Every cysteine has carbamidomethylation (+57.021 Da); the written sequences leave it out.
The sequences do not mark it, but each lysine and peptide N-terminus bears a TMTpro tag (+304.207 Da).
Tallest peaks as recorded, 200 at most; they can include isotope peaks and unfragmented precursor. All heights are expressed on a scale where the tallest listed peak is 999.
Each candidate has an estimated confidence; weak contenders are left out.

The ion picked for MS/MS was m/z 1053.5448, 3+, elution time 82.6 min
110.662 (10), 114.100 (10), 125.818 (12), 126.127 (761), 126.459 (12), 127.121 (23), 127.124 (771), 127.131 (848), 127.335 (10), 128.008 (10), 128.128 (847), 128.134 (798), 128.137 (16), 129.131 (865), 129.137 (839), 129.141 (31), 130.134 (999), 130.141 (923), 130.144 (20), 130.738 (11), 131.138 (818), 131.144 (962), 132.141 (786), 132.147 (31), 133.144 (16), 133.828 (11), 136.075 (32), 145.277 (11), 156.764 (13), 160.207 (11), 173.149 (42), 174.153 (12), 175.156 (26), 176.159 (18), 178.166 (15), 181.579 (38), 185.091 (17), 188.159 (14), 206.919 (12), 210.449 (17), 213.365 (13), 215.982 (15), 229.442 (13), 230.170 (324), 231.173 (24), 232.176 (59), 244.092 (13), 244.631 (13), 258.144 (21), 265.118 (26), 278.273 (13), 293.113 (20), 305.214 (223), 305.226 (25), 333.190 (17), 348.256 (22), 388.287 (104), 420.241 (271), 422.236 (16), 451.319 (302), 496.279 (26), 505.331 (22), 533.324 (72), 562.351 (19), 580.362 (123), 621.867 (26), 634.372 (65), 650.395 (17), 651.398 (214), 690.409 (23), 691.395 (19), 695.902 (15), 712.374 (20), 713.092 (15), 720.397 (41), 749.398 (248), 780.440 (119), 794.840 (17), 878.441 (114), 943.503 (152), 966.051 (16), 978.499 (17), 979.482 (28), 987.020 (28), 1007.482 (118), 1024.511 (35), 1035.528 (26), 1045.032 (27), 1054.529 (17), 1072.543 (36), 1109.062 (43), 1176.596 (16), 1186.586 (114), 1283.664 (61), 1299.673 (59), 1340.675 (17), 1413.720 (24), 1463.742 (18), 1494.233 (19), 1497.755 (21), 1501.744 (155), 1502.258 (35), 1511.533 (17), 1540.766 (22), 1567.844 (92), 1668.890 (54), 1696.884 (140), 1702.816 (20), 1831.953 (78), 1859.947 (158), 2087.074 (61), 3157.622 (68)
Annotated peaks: 130.134 [reporter], 131.144 [reporter], 130.141 [reporter], 129.131 [reporter], 127.131 [reporter], 128.128 [reporter], 129.137 [reporter], 131.138 [reporter], 128.134 [reporter], 132.141 [reporter], 127.124 [reporter], 126.127 [reporter], 451.319 [y1], 420.241 [b1], 749.398 [b4], 305.214 [cleaved tag], 651.398 [y3], 1859.947 [b10], 943.503 [y5], 1696.884 [b9], 580.362 [y2], 780.440 [y4], 1007.482 [b6], 878.441 [b5], 1186.586 [y7], 1567.844 [b8], 1831.953 [a10], 533.324 [b2], 634.372 [b3], 2087.074 [b12], 1299.673 [y8], 1668.890 [a9], 720.397 [b7 2+], 1072.543 [y6], 136.075 [imm Y], 129.141 [reporter], 132.147 [reporter], 987.020 [b11 2+], 979.482 [a6], 1035.528 [b12-NH3 2+], 265.118 [int EY-CO], 127.121 [reporter], 690.409 [int EKQ], 505.331 [a2], 293.113 [int EY], 1702.816 [y11-NH3], 130.144 [reporter], 562.351 [y2-H2O], 691.395 [int EEK], 978.499 [b11-NH3 2+], 128.137 [reporter], 133.144 [reporter], 244.092 [int NE]
Peptide matches:
#1 DLTDEEKQEYLNEYEAEK (secure, 99%)
Mods: only the fixed ones | Error: +0.0 ppm | Backbone bonds with an ion: 17 of 17 | From protein: SWI/SNF-related matrix-associated actin-dependent regulator of chromatin subfamily E member 1 (Smarce1, O54941) | Taxon: Mus musculus | Residues whose order the peaks leave open: none

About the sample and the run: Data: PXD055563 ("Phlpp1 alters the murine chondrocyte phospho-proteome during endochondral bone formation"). Taxon: Mus musculus. Sample details: material: chondrocytes; extract: total protein (unenriched); fraction: 12. For digestion, trypsin was used. Data were collected on Orbitrap Fusion Lumos.